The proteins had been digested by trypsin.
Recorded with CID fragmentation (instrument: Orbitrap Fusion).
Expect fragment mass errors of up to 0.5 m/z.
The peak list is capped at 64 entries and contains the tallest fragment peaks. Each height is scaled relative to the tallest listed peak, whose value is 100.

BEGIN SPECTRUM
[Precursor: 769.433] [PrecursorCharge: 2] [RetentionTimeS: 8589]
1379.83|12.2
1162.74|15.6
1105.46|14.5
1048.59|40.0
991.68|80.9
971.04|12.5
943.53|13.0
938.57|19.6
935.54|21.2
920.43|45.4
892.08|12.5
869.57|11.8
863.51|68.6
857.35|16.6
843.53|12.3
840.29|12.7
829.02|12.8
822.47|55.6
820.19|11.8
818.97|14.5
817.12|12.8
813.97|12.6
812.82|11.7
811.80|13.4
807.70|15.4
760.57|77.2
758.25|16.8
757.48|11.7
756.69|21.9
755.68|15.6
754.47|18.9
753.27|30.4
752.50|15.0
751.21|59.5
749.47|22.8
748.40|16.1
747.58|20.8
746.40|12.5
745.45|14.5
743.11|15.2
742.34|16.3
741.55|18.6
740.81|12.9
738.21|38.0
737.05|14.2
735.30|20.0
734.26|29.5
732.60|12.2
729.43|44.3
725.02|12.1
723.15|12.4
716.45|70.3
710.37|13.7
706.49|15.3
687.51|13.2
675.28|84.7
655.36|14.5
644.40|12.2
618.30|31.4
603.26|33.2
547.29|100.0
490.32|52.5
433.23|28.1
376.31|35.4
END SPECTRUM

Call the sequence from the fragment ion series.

Precursor (2+) at m/z 769.433: neutral mass 1536.851 Da.

The y series is read from the C-terminus and starts from water plus a proton (19.018):
y1 376.31: +357.29 = K(+229.16)
y? 490.32: +114.01 = perhaps N, or G + G
y? 547.29: +56.97 = G
y? 618.30: +71.01 = A
y? 675.28: +56.98 = G
y? 822.47: +147.19 = F
y? 935.54: +113.07 = L/I
y? 1162.74: +227.20 = a gap that may be A + R, or L/I + N, or Q + V (this step gives no order)
The last y ion falls 375.12 short of MH+, which corresponds to an unassigned stretch

Beginning at a proton (1.007), read the b ions from the N-terminus:
b? 603.26: +602.25 = an unassigned stretch
b? 716.45: +113.19 = L/I
b? 863.51: +147.06 = F
b? 920.43: +56.92 = G
b? 991.68: +71.25 = A
b? 1048.59: +56.91 = G
Remainder from the last b ion to MH+ minus water: 471.26 = a gap that may be K(+229.16) + N (this step gives no order)

These singly charged ions give only part of the sequence: (375.12 Da)(227.20 Da)LFGAG(114.01 Da)K[TMT6plex]. I and L are not distinguished.

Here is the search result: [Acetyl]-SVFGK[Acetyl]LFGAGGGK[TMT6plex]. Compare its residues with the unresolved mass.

The gap of 375.12 is [Acetyl]-SVF, calculated 375.179.
The gap of 227.20 is GK[Acetyl], calculated 227.127.
The gap of 114.01 is GG, calculated 114.043.
Total: 1536.850 Da calculated, 1536.851 Da from the precursor.

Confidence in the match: very strong
Peaks accounted for: 376.31 (y1); 490.32 (y3); 547.29 (y4); 618.30 (y5); 675.28 (y6); 822.47 (y7); 935.54 (y8); 1162.74 (y10); 655.36 (y11^2); 603.26 (b5); 716.45 (b6); 863.51 (b7); 920.43 (b8); 991.68 (b9); 1048.59 (b10); 433.23 (b4 or y2); 1105.46 (b11 or y9); 760.57 (p-H2O^2)